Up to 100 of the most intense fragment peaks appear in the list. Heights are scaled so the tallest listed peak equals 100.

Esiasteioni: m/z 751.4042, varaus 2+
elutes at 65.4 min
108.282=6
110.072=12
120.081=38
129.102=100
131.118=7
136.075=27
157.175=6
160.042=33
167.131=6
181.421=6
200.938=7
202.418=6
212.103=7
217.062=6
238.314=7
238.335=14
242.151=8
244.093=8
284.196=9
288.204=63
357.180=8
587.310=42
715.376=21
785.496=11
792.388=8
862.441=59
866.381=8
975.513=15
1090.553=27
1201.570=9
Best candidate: LGLQDLFQSPDLR (confident)
PTMs: none
Formula: C67H108N18O21
Calculated monoisotopic mass: 1500.7936 Da
Cleavages seen: 7 of 12
Protein: Serpin family F member 2 (Serpinf2, A0A8I6AQI7)
Residues: 424-436
Taxon: Rattus norvegicus
Measured neutral mass: 1500.794 Da
Peak labels: Imm-F at 120.08; int. LQ at 242.15; int. QD at 244.09; b3 at 284.20; y2 at 288.20; y5 at 587.31; y6 at 715.38; y7 at 862.44; y8 at 975.51; y9 at 1090.55; y10-NH3 at 1201.57

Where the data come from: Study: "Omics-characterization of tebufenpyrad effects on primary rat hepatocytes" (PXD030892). Taxonomy: Rattus norvegicus. Enzyme used for proteolysis: trypsin. The peptides were measured on Q Exactive.